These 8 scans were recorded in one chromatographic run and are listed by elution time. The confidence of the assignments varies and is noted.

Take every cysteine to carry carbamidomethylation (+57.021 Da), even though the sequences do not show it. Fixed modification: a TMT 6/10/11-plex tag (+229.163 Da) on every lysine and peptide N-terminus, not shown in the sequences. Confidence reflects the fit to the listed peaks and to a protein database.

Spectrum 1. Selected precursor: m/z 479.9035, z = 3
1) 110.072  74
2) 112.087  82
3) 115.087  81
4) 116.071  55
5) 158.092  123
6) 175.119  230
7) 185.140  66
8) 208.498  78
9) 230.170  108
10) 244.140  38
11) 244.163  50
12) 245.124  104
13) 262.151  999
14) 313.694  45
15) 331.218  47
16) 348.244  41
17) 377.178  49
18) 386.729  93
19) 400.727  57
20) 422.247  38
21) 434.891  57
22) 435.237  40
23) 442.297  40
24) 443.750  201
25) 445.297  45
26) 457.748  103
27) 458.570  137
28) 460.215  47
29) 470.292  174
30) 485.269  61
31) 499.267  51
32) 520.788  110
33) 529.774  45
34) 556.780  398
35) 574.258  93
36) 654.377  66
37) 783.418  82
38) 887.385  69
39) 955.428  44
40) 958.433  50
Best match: TRPSENM(ox)DSR
Probability: 99%
Formula: C53[13C]4H97N18[15N]O22S
Protein: Signal-induced proliferation-associated 1-like protein 1 (SIPA1L1, O43166)
Species: Homo sapiens
Stretches of unproven order: P3-E5
Peak labels:
1) 110.072  74 = ?
2) 112.087  82 = immonium R-17
3) 115.087  81 = ?
4) 116.071  55 = ?
5) 158.092  123 = y1-17
6) 175.119  230 = y1
7) 185.140  66 = ?
8) 208.498  78 = ?
9) 230.170  108 = intact tag
10) 244.140  38 = y2-18
11) 244.163  50 = b2^2
12) 245.124  104 = y2-17
13) 262.151  999 = y2
14) 313.694  45 = ?
15) 331.218  47 = b1
16) 348.244  41 = ?
17) 377.178  49 = y3
18) 386.729  93 = ?
19) 400.727  57 = b5^2
20) 422.247  38 = ?
21) 434.891  57 = ?
22) 435.237  40 = ?
23) 442.297  40 = ?
24) 443.750  201 = ?
25) 445.297  45 = ?
26) 457.748  103 = b6^2
27) 458.570  137 = precursor-64^3
28) 460.215  47 = y4-64
29) 470.292  174 = b2-17
30) 485.269  61 = ?
31) 499.267  51 = ?
32) 520.788  110 = ?
33) 529.774  45 = ?
34) 556.780  398 = ?
35) 574.258  93 = y5-64
36) 654.377  66 = b4-17
37) 783.418  82 = b5-17
38) 887.385  69 = y8-64
39) 955.428  44 = ?
40) 958.433  50 = ?

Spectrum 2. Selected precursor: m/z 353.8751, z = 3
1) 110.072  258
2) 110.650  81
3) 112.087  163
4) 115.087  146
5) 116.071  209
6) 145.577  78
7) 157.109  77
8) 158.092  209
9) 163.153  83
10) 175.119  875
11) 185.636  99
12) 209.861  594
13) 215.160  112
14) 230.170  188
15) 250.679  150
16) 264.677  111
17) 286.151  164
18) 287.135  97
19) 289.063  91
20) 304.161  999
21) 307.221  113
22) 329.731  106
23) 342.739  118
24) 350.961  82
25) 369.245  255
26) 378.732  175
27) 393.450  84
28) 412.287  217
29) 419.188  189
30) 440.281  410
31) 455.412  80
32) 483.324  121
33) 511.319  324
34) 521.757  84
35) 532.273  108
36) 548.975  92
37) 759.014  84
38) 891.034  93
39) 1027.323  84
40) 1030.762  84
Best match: RAALDER
Probability: 98%
Formula: C41[13C]4H79N14[15N]O14
Protein: Scaffold attachment factor B1 (SAFB, Q15424)
Species: Homo sapiens
Stretches of unproven order: R1-A3
Peak labels:
1) 110.072  258 = ?
2) 110.650  81 = ?
3) 112.087  163 = immonium R-17
4) 115.087  146 = ?
5) 116.071  209 = ?
6) 145.577  78 = ?
7) 157.109  77 = y1-18
8) 158.092  209 = y1-17
9) 163.153  83 = ?
10) 175.119  875 = y1
11) 185.636  99 = ?
12) 209.861  594 = ?
13) 215.160  112 = ?
14) 230.170  188 = intact tag
15) 250.679  150 = ?
16) 264.677  111 = b3^2
17) 286.151  164 = y2-18
18) 287.135  97 = y2-17
19) 289.063  91 = ?
20) 304.161  999 = y2
21) 307.221  113 = ?
22) 329.731  106 = ?
23) 342.739  118 = ?
24) 350.961  82 = ?
25) 369.245  255 = ?
26) 378.732  175 = b5^2
27) 393.450  84 = ?
28) 412.287  217 = ?
29) 419.188  189 = y3
30) 440.281  410 = b2-17
31) 455.412  80 = ?
32) 483.324  121 = ?
33) 511.319  324 = b3-17
34) 521.757  84 = ?
35) 532.273  108 = y4
36) 548.975  92 = ?
37) 759.014  84 = ?
38) 891.034  93 = ?
39) 1027.323  84 = ?
40) 1030.762  84 = ?

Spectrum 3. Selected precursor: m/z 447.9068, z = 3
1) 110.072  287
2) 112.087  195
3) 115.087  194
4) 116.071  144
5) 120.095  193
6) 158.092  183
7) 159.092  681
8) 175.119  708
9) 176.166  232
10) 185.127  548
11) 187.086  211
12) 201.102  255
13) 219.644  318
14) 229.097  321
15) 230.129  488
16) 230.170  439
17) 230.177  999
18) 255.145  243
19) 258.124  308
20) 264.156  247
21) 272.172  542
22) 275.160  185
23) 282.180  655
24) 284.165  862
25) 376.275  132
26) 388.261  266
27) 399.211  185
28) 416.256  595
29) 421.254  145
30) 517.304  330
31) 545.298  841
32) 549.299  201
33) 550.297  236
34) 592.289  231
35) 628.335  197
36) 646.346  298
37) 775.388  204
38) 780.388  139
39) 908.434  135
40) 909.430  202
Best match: QYFEEIQR
Probability: 55%
Other candidates: other (45%)
Peak labels:
1) 110.072  287 = ?
2) 112.087  195 = immonium R-17
3) 115.087  194 = ?
4) 116.071  144 = ?
5) 120.095  193 = ?
6) 158.092  183 = y1-17
7) 159.092  681 = ?
8) 175.119  708 = y1
9) 176.166  232 = ?
10) 185.127  548 = ?
11) 187.086  211 = ?
12) 201.102  255 = ?
13) 219.644  318 = ?
14) 229.097  321 = ?
15) 230.129  488 = ?
16) 230.170  439 = intact tag
17) 230.177  999 = ?
18) 255.145  243 = ?
19) 258.124  308 = ?
20) 264.156  247 = ?
21) 272.172  542 = ?
22) 275.160  185 = ?
23) 282.180  655 = ?
24) 284.165  862 = ?
25) 376.275  132 = ?
26) 388.261  266 = ?
27) 399.211  185 = ?
28) 416.256  595 = y3
29) 421.254  145 = ?
30) 517.304  330 = ?
31) 545.298  841 = y4
32) 549.299  201 = ?
33) 550.297  236 = ?
34) 592.289  231 = ?
35) 628.335  197 = ?
36) 646.346  298 = ?
37) 775.388  204 = ?
38) 780.388  139 = b4-17
39) 908.434  135 = b5-18
40) 909.430  202 = b5-17

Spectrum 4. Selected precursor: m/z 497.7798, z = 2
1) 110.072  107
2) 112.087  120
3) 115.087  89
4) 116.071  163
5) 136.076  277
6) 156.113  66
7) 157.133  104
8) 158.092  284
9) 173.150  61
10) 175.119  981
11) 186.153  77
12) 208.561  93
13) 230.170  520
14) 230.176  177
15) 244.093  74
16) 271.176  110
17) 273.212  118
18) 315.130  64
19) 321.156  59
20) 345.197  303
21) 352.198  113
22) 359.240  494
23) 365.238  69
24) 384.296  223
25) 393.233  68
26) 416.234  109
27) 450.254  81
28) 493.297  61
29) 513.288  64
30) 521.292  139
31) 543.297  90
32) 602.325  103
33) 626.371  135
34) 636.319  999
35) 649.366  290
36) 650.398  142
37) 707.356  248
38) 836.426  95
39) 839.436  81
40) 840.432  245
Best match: YGADALR
Probability: 99%
Formula: C41[13C]4H72N11[15N]O13
Protein: Isoleucine--tRNA ligase, cytoplasmic (IARS1, P41252)
Species: Homo sapiens
Stretches of unproven order: none
Peak labels:
1) 110.072  107 = ?
2) 112.087  120 = immonium R-17
3) 115.087  89 = ?
4) 116.071  163 = ?
5) 136.076  277 = immonium Y
6) 156.113  66 = ?
7) 157.133  104 = ?
8) 158.092  284 = y1-17
9) 173.150  61 = ?
10) 175.119  981 = y1
11) 186.153  77 = ?
12) 208.561  93 = ?
13) 230.170  520 = intact tag
14) 230.176  177 = ?
15) 244.093  74 = internal-GAD
16) 271.176  110 = y2-17
17) 273.212  118 = ?
18) 315.130  64 = internal-GADA
19) 321.156  59 = ?
20) 345.197  303 = ?
21) 352.198  113 = ?
22) 359.240  494 = y3
23) 365.238  69 = a1
24) 384.296  223 = ?
25) 393.233  68 = b1
26) 416.234  109 = ?
27) 450.254  81 = b2
28) 493.297  61 = a3
29) 513.288  64 = ?
30) 521.292  139 = b3
31) 543.297  90 = ?
32) 602.325  103 = y6
33) 626.371  135 = ?
34) 636.319  999 = b4
35) 649.366  290 = ?
36) 650.398  142 = ?
37) 707.356  248 = b5
38) 836.426  95 = ?
39) 839.436  81 = ?
40) 840.432  245 = ?

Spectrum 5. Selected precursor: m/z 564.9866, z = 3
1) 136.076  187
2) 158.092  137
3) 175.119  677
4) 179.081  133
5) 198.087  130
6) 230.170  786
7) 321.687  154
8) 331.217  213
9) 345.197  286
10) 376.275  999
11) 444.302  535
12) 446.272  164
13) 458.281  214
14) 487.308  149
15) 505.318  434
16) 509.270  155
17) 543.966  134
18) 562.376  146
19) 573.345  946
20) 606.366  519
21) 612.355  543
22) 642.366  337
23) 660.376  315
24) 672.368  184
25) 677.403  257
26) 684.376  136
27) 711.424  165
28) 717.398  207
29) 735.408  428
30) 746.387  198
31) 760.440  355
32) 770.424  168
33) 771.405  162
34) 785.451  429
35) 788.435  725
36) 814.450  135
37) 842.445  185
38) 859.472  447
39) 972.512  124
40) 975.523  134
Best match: TLESQAVETEK
Probability: 99%
Formula: C67[13C]8H127N15[15N]2O26
Protein: Notchless protein homolog 1 (NLE1, Q9NVX2)
Species: Homo sapiens
Stretches of unproven order: none
Peak labels:
1) 136.076  187 = ?
2) 158.092  137 = ?
3) 175.119  677 = ?
4) 179.081  133 = ?
5) 198.087  130 = ?
6) 230.170  786 = intact tag
7) 321.687  154 = ?
8) 331.217  213 = b1
9) 345.197  286 = ?
10) 376.275  999 = y1
11) 444.302  535 = b2
12) 446.272  164 = ?
13) 458.281  214 = ?
14) 487.308  149 = y2-18
15) 505.318  434 = y2
16) 509.270  155 = ?
17) 543.966  134 = ?
18) 562.376  146 = ?
19) 573.345  946 = b3
20) 606.366  519 = y3
21) 612.355  543 = ?
22) 642.366  337 = b4-18
23) 660.376  315 = b4
24) 672.368  184 = ?
25) 677.403  257 = ?
26) 684.376  136 = ?
27) 711.424  165 = ?
28) 717.398  207 = y4-18
29) 735.408  428 = y4
30) 746.387  198 = ?
31) 760.440  355 = a5
32) 770.424  168 = b5-18
33) 771.405  162 = b5-17
34) 785.451  429 = ?
35) 788.435  725 = b5
36) 814.450  135 = ?
37) 842.445  185 = b6-17
38) 859.472  447 = b6
39) 972.512  124 = ?
40) 975.523  134 = ?
Probably co-isolated: DLPESALR (2+), giving 175.119 y1 | 446.272 y4 | 458.281 b2 | 672.368 y6 | 684.376 b4 | 785.451 y7

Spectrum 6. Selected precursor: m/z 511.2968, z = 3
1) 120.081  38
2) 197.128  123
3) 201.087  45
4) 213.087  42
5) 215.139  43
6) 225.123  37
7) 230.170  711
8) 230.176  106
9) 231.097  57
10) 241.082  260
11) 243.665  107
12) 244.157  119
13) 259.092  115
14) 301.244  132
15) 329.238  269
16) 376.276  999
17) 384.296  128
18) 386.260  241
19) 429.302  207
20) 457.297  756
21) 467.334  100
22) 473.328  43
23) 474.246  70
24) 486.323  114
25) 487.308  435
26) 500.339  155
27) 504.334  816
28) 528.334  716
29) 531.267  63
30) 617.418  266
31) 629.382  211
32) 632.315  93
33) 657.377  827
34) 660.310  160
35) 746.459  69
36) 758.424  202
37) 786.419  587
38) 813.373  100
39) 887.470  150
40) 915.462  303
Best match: VGAAEEELQK
Probability: 99%
Formula: C61[13C]8H116N14[15N]2O22
Protein: Ribosome-binding protein 1 (RRBP1, Q9P2E9)
Species: Homo sapiens
Stretches of unproven order: none
Peak labels:
1) 120.081  38 = ?
2) 197.128  123 = ?
3) 201.087  45 = internal-AE
4) 213.087  42 = ?
5) 215.139  43 = ?
6) 225.123  37 = ?
7) 230.170  711 = intact tag
8) 230.176  106 = ?
9) 231.097  57 = internal-EE-28
10) 241.082  260 = internal-EE-18
11) 243.665  107 = ?
12) 244.157  119 = y2-17^2
13) 259.092  115 = internal-EE
14) 301.244  132 = a1
15) 329.238  269 = b1
16) 376.276  999 = y1
17) 384.296  128 = ?
18) 386.260  241 = b2
19) 429.302  207 = a3
20) 457.297  756 = b3
21) 467.334  100 = ?
22) 473.328  43 = ?
23) 474.246  70 = ?
24) 486.323  114 = y2-18
25) 487.308  435 = y2-17
26) 500.339  155 = a4
27) 504.334  816 = y2
28) 528.334  716 = b4
29) 531.267  63 = ?
30) 617.418  266 = y3
31) 629.382  211 = a5
32) 632.315  93 = ?
33) 657.377  827 = b5
34) 660.310  160 = ?
35) 746.459  69 = y4
36) 758.424  202 = a6
37) 786.419  587 = b6
38) 813.373  100 = ?
39) 887.470  150 = a7
40) 915.462  303 = b7

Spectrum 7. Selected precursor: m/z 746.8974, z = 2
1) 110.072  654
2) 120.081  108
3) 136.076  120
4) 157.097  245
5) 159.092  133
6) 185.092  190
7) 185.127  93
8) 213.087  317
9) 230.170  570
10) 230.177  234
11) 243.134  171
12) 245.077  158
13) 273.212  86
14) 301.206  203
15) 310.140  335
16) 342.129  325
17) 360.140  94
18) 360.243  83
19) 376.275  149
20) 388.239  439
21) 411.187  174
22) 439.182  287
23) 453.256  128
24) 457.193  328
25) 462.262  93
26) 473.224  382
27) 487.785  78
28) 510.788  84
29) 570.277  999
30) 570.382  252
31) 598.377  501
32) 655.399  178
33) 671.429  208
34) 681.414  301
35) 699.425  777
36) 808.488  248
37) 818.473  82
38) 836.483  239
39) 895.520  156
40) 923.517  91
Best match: ASPLTHSPPDEL
Probability: 99%
Formula: C63[13C]4H106N15[15N]O22
Protein: Protein canopy homolog 3 (CNPY3, Q9BT09)
Species: Homo sapiens
Stretches of unproven order: P3-L4, P9-L12
Peak labels:
1) 110.072  654 = immonium H
2) 120.081  108 = ?
3) 136.076  120 = ?
4) 157.097  245 = internal-SP-28
5) 159.092  133 = ?
6) 185.092  190 = internal-SP
7) 185.127  93 = ?
8) 213.087  317 = internal-PD
9) 230.170  570 = intact tag
10) 230.177  234 = ?
11) 243.134  171 = y2-18
12) 245.077  158 = internal-DE
13) 273.212  86 = a1
14) 301.206  203 = b1
15) 310.140  335 = internal-PPD
16) 342.129  325 = internal-PDE
17) 360.140  94 = ?
18) 360.243  83 = a2
19) 376.275  149 = ?
20) 388.239  439 = b2
21) 411.187  174 = ?
22) 439.182  287 = internal-PPDE
23) 453.256  128 = b7-18^2
24) 457.193  328 = ?
25) 462.262  93 = b7^2
26) 473.224  382 = y4
27) 487.785  78 = ?
28) 510.788  84 = b8^2
29) 570.277  999 = y5
30) 570.382  252 = a4
31) 598.377  501 = b4
32) 655.399  178 = ?
33) 671.429  208 = a5
34) 681.414  301 = b5-18
35) 699.425  777 = b5
36) 808.488  248 = a6
37) 818.473  82 = b6-18
38) 836.483  239 = b6
39) 895.520  156 = a7
40) 923.517  91 = b7

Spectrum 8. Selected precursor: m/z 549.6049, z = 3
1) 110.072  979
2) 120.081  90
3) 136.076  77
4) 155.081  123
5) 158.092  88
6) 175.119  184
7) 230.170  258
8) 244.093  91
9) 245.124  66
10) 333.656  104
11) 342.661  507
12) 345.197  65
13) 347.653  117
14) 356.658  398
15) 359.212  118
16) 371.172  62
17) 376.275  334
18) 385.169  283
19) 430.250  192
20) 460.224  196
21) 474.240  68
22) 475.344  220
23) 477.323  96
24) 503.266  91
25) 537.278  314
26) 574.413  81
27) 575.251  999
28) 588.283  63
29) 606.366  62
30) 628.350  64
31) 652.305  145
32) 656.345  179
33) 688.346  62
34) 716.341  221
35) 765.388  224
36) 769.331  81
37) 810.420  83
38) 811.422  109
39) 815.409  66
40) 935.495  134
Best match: DDDHGILDQFSR
Probability: 99%
Formula: C67[13C]4H108N19[15N]O25
Protein: PALM2-AKAP2 fusion protein (PALM2AKAP2, Q9Y2D5)
Species: Homo sapiens
Stretches of unproven order: Q9-S11
Peak labels:
1) 110.072  979 = immonium H
2) 120.081  90 = immonium F
3) 136.076  77 = ?
4) 155.081  123 = ?
5) 158.092  88 = y1-17
6) 175.119  184 = y1
7) 230.170  258 = intact tag
8) 244.093  91 = internal-DQ
9) 245.124  66 = y2-17
10) 333.656  104 = ?
11) 342.661  507 = ?
12) 345.197  65 = b1
13) 347.653  117 = b4-18^2
14) 356.658  398 = b4^2
15) 359.212  118 = ?
16) 371.172  62 = ?
17) 376.275  334 = ?
18) 385.169  283 = b5^2
19) 430.250  192 = ?
20) 460.224  196 = b2
21) 474.240  68 = ?
22) 475.344  220 = ?
23) 477.323  96 = ?
24) 503.266  91 = ?
25) 537.278  314 = y4
26) 574.413  81 = ?
27) 575.251  999 = b3
28) 588.283  63 = ?
29) 606.366  62 = ?
30) 628.350  64 = ?
31) 652.305  145 = y5
32) 656.345  179 = ?
33) 688.346  62 = ?
34) 716.341  221 = ?
35) 765.388  224 = y6
36) 769.331  81 = b5
37) 810.420  83 = ?
38) 811.422  109 = ?
39) 815.409  66 = ?
40) 935.495  134 = y8

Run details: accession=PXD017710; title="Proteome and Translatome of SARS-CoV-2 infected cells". Species: Homo sapiens. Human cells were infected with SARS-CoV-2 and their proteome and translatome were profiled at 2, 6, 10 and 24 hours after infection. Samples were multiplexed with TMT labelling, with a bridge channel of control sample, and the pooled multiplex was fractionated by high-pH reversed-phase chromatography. Sample details: run type: fraction series; material: cells; fraction: 2. For digestion, trypsin was used. Fragmentation by HCD; spectra measured on Q Exactive HF.